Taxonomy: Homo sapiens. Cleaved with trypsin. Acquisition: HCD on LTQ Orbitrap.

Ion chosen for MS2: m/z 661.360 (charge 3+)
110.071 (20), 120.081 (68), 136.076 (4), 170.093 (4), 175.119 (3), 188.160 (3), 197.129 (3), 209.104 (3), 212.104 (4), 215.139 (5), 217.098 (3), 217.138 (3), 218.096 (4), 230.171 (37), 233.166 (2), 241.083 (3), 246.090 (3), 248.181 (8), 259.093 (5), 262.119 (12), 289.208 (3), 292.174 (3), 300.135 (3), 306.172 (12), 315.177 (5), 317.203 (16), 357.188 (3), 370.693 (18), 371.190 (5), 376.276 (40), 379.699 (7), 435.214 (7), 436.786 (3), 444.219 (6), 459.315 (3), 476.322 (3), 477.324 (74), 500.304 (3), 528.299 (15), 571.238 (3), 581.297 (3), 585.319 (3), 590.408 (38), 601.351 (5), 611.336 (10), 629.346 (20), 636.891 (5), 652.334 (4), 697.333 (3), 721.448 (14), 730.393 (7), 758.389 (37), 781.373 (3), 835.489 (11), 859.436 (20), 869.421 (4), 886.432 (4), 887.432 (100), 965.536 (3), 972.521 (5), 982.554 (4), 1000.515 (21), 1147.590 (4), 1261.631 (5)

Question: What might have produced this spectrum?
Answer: [TMT6plex]-SPNTEEIFNMLTK[TMT6plex] [99%]

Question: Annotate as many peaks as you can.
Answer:
* 120.08 = imm(F)
* 197.13 = int(LT-H2O)
* 212.10 = int(PN)
* 215.14 = int(LT)
* 218.10 = int(NM-CO)
* 230.17 = intact tag
* 241.08 = int(EE-H2O)
* 246.09 = int(NM)
* 259.09 = int(EE)
* 262.12 = int(FN)
* 289.21 = a1
* 317.20 = b1
* 376.28 = y1
* 459.32 = y2-H2O
* 477.32 = y2
* 500.30 = a3
* 528.30 = b3
* 571.24 = int(PNTEE)
* 590.41 = y3
* 601.35 = a4
* 611.34 = b4-H2O
* 629.35 = b4
* 721.45 = y4
* 730.39 = a5
* 758.39 = b5
* 835.49 = y5
* 859.44 = a6
* 869.42 = b6-H2O
* 887.43 = b6
* 965.54 = y6-NH3
* 972.52 = a7
* 982.55 = y6
* 1000.52 = b7
* 1147.59 = b8
* 1261.63 = b9

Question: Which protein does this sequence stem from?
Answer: Transcription elongation factor SPT6 (SUPT6H, Q7KZ85), residues 1143 to 1155.

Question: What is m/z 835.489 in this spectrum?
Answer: m/z 835.489 is assigned as y5, that is, the last 5 residues (NMLTK), charge 1+.